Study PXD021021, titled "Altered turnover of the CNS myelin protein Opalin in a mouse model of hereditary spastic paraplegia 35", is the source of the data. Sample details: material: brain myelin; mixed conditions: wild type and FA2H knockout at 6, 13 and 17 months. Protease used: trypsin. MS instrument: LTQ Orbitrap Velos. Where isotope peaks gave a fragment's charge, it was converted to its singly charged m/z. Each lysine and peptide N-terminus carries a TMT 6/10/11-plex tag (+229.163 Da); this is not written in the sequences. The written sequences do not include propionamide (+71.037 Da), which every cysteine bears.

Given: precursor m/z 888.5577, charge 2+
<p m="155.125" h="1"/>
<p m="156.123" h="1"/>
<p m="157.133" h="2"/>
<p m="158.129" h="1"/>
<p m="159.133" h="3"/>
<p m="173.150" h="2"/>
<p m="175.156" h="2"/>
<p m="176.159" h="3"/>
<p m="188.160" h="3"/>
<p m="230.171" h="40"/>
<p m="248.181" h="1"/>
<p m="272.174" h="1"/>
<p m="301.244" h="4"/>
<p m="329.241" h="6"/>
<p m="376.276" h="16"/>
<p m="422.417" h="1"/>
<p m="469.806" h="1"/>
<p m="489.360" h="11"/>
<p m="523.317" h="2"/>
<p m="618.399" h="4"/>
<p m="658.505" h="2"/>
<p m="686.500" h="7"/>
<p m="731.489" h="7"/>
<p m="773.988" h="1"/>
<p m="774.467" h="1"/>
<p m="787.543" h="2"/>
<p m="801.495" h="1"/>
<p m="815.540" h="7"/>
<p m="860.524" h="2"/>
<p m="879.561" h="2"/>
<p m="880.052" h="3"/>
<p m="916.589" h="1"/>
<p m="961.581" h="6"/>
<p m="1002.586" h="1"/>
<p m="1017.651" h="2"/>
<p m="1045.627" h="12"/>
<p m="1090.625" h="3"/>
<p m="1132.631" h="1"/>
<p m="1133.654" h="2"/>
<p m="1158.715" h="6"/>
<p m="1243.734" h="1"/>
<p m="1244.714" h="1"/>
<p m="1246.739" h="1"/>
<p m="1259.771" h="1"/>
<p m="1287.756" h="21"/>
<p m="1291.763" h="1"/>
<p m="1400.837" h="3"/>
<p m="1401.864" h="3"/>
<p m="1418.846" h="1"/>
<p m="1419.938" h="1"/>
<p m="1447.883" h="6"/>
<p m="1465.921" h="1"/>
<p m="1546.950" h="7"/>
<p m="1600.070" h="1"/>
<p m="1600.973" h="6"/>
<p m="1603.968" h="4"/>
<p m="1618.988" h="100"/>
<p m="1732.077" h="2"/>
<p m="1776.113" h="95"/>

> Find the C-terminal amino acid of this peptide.
K, that is, lysine.

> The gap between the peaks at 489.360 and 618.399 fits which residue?
The gap comes to 129.039. The residue that fits is glutamate (E), residue mass 129.043.

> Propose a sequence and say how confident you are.
VKETELELK
Estimated probability: 99%

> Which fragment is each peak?
1776.11 [precursor], 230.17 [cleaved tag], 1287.76 [b7], 376.28 [y1], 1045.63 [b5], 489.36 [y2], 815.54 [b3], 686.50 [b2], 731.49 [y4], 1158.72 [b6], 1447.88 [y8], 961.58 [y6], 329.24 [b1], 301.24 [a1], 618.40 [y3], 1090.63 [y7], 1400.84 [b8], 880.05 [precursor-NH3 2+], 787.54 [a3], 860.52 [y5], 658.51 [a2], 879.56 [precursor-H2O 2+], 523.32 [b5 2+], 916.59 [b4], 1259.77 [a7]

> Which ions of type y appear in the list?
y1, y2, y3, y4, y5, y6, y7 and y8.

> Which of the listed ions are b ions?
b1, b2, b3, b4, b5, b6, b7 and b8.